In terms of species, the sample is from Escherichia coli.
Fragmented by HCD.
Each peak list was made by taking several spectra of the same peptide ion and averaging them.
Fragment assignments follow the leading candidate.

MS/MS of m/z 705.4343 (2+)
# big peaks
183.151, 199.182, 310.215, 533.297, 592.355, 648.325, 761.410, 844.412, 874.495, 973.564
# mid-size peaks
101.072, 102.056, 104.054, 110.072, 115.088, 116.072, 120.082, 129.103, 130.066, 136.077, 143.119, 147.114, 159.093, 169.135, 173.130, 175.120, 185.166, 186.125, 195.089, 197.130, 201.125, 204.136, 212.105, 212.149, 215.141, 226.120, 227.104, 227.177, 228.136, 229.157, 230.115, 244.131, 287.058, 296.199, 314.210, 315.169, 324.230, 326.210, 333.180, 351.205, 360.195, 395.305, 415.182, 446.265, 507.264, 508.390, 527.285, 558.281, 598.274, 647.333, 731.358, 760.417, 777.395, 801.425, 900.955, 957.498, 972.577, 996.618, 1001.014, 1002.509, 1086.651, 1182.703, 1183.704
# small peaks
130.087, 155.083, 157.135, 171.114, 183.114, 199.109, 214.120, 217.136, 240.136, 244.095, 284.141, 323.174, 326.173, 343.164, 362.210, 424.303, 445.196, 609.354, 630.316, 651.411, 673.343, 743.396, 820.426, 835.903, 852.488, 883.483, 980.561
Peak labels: 310.215 = internal PLV, 973.564 = y9+, 648.325 = y6+, 874.495 = y8+, 761.410 = y7+, 199.182 = a2+, 592.355 = y11++, 533.297 = y5+, 129.103 = y1-H2O+, 1183.704 = y11+, 204.136 = y2+, 227.177 = b2+, 1086.651 = y10+, 333.180 = y3+, 147.114 = y1+, 315.169 = y3-H2O+, 324.230 = b3+, 186.125 = y2-H2O+, 446.265 = y4+, 102.056 = E immonium, 743.396 = y7-H2O+, 130.087 = y1-NH3+, 630.316 = y6-H2O+, 445.196 = internal N(deam)SLE, 651.411 = internal PLVILN(deam)
Call: LIPLVILN(deam)SLEGK (almost certain)
Modified residues: deamidation on N8
Elemental formula: C66H116N14O19
Intensity explained: 46%
Bonds covered: 11 of 12